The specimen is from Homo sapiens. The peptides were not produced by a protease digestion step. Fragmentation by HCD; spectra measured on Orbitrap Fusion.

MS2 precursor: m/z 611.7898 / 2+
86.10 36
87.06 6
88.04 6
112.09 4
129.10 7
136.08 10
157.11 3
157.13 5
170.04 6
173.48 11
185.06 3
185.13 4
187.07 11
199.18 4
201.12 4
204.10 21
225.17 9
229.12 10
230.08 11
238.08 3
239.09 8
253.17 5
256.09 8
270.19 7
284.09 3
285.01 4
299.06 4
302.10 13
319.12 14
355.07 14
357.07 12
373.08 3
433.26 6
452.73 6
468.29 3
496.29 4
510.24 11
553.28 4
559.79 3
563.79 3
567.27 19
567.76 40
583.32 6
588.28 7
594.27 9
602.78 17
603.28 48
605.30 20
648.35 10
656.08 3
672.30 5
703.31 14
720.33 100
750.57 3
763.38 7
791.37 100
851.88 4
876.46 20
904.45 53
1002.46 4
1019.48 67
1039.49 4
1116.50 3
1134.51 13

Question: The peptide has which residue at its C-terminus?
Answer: The residue is alanine (A).

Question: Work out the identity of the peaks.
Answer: 86.10 = L/I immonium | 87.06 = N immonium | 88.04 = D immonium | 112.09 = R-NH3 immonium | 136.08 = Y immonium | 157.13 = AL-CO internal | 185.13 = AL internal | 187.07 = y2-NH3+ | 201.12 = LD-CO internal | 204.10 = y2+ | 229.12 = LD internal | 230.08 = DN internal | 253.17 = b2-NH3+ | 270.19 = b2+ | 302.10 = y3-NH3+ | 319.12 = y3+ | 433.26 = b3+ | 452.73 = b8++ | 510.24 = b9++ | 567.27 = b10++ | 588.28 = b5-NH3+ | 602.78 = prec-H2O++ | 603.28 = prec-NH3++ | 605.30 = b5+ | 703.31 = b6-NH3+ | 720.33 = b6+ | 763.38 = a7+ | 791.37 = b7+ | 876.46 = a8+ | 904.45 = b8+ | 1019.48 = b9+ | 1116.50 = b10-NH3+

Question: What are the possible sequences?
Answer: RLYGDDALDNA
Est. probability: 99%